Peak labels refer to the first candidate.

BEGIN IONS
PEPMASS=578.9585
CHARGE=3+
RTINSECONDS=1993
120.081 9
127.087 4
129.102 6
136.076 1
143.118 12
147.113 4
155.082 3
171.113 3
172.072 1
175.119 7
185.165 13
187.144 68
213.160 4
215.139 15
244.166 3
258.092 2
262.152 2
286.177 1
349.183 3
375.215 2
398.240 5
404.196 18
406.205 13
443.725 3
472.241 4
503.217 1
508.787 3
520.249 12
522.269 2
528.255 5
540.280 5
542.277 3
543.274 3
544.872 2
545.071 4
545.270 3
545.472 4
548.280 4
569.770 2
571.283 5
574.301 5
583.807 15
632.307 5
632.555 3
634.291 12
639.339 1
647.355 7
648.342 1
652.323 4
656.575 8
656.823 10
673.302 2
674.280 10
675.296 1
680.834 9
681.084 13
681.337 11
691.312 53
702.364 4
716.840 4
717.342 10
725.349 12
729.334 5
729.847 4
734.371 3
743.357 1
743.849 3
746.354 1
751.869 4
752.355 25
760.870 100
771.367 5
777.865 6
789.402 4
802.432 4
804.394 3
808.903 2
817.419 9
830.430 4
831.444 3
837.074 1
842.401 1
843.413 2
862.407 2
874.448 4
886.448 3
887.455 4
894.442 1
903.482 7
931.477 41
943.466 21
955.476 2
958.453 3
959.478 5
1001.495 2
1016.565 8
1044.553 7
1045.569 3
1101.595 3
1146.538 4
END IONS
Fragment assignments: 175.119 = y1 +R, 262.152 = y2 +S, 349.183 = y3 +S, 406.205 = y4 +G, 520.249 = y5 +N, 634.291 = y6 +N, 691.312 = y7 +G, 804.394 = y8 +L, 1146.538 = y14, 725.349 = y16 2+ +FR, 760.870 = y17 2+ +A, 215.139 = b2 +TL, 286.177 = b3 +A, 874.448 = b10, 931.477 = b11 +G, 1044.553 = b12 +L, 503.217 = y5-NH3, 673.302 = y7-H2O, 674.280 = y7-NH3, 843.413 = y9-H2O, 716.840 = y16-NH3 2+, 751.869 = y17-H2O 2+, 752.355 = y17-NH3 2+, 808.903 = y18-NH3 2+, 656.823 = b15-NH3 2+, 187.144 = a2, 903.482 = a11, 1016.565 = a12, 143.118 = int. GL-CO, 171.113 = int. GL, 172.072 = int. GN, 375.215 = int. AFR, 120.081 = F immonium
Top candidate: TLAFRGGGGGGLGNNGSSR
Assignment confidence: 0.99
Close rivals: nothing close
Mods: none
Calculated mass: 1733.8557 Da
Share of listed intensity explained: 59%
Bond coverage: 12 of 18
Protein match: Zinc finger and BTB domain-containing protein 10 (ZBTB10, Q96DT7)
Position in protein: 122-140

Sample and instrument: The biological material was derived from Homo sapiens. Experimental condition: strain: U2OS; treatment: hydroxyurea; time: 2 h; extract: His10-SUMO-2 conjugate purification (denaturing). Digestion was done with trypsin. Fragmentation was carried out by HCD.